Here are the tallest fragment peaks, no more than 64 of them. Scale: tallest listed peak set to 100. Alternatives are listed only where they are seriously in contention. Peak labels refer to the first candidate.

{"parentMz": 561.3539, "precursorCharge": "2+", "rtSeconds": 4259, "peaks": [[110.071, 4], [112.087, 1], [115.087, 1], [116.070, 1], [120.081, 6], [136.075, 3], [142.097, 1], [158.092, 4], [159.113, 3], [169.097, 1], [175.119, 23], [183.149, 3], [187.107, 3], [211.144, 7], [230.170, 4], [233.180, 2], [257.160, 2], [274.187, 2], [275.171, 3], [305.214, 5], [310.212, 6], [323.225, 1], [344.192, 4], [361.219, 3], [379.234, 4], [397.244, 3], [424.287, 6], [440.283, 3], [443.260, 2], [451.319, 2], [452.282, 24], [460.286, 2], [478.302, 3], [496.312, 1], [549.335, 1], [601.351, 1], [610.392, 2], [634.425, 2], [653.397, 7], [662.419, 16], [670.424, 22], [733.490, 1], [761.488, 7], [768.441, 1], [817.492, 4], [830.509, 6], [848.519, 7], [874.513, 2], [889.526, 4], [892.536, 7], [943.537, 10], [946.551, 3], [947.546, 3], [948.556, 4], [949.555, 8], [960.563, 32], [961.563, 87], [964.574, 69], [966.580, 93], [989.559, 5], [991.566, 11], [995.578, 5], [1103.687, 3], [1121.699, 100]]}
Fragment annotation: 175.119 is y1 +R, 274.187 is y2 +V, 361.219 is y3 +S, 460.286 is y4 +V, 670.424 is y6 +PL, 452.282 is b1 +[TMTpro]-F, 549.335 is b2 +P, 662.419 is b3 +L, 761.488 is b4 +V, 848.519 is b5 +S, 158.092 is y1-NH3, 257.160 is y2-NH3, 344.192 is y3-NH3, 443.260 is y4-NH3, 653.397 is y6-NH3, 830.509 is b5-H2O, 424.287 is a1, 634.425 is a3, 733.490 is a4, 1121.699 is prec, 310.212 is PLV internal, 397.244 is PLVS internal, 496.312 is PLVSV internal, 112.087 is immonium R-NH3, 120.081 is immonium F, 305.214 is tag ion
Best hit: [TMTpro]-FPLVSVR
Probability: 0.99
PTMs: a TMTpro tag on the N-terminus
Calculated mass: 1120.6929 Da
Precursor mass error: +0.3 ppm
Neutral mass: 1120.693 Da

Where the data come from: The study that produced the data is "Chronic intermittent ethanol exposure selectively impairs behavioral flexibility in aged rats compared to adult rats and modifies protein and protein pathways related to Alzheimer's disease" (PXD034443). Species sampled: Rattus norvegicus. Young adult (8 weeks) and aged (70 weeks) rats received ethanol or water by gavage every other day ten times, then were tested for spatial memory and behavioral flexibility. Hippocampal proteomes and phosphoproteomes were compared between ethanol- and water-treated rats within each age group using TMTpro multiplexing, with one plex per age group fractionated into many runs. Recorded for this sample: material: hippocampus; time: young adult (8 weeks old at start); tmt mix: ethanol gavage and water gavage rats; fraction: 21. Enzyme used for proteolysis: trypsin. The mass spectrometer used for acquisition was Q Exactive HF.